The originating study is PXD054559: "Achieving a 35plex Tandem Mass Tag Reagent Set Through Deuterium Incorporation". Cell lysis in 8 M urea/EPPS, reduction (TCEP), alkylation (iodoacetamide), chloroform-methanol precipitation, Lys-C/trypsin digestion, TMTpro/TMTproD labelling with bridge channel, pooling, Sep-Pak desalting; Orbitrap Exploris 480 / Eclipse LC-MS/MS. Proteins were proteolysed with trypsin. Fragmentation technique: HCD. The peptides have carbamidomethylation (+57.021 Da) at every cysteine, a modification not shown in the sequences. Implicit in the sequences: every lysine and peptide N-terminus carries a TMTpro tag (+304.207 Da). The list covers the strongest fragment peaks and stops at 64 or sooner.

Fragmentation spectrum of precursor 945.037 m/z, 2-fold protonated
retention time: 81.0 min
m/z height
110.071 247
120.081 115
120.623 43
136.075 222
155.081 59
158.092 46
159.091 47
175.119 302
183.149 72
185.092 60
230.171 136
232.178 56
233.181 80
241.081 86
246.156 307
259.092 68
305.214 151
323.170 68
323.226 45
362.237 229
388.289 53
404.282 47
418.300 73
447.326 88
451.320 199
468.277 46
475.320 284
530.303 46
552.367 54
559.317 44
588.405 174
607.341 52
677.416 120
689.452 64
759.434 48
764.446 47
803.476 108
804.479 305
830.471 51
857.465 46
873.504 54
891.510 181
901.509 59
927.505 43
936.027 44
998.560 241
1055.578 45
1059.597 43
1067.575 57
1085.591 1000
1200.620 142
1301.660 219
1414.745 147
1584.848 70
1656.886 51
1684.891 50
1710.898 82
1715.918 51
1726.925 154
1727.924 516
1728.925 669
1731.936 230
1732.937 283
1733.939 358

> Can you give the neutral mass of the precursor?
Taking the proton mass 1.00728 off the m/z and then multiplying by 2 gives 1888.059 Da.

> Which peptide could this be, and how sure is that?
GLLTDSPAATVLAEAR (confident)

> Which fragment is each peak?
y1+ (175.12); y2+ (246.16); y5+ (559.32); y7+ (759.43); y8+ (830.47); y9+ (901.51); y10+ (998.56); y11+ (1085.59); y12+ (1200.62); y13+ (1301.66); y14+ (1414.75); b1+ (362.24); b2+ (475.32); b3+ (588.41); b4+ (689.45); b5+ (804.48); b6+ (891.51); b8+ (1059.60); y1-NH3+ (158.09); y11-H2O+ (1067.58); b6-H2O+ (873.50); a2+ (447.33); parent-H2O++ (936.03); int(SP) (185.09); cleaved tag (305.21)

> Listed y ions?
y1, y2, y5, y7, y8, y9, y10, y11, y12, y13 and y14.

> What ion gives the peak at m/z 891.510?
m/z 891.510: b6+, the first 6 residues (GLLTDS), charge 1+.

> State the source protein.
Pleckstrin homology-like domain family B member 1 (PHLDB1, Q86UU1), residues 329 to 344.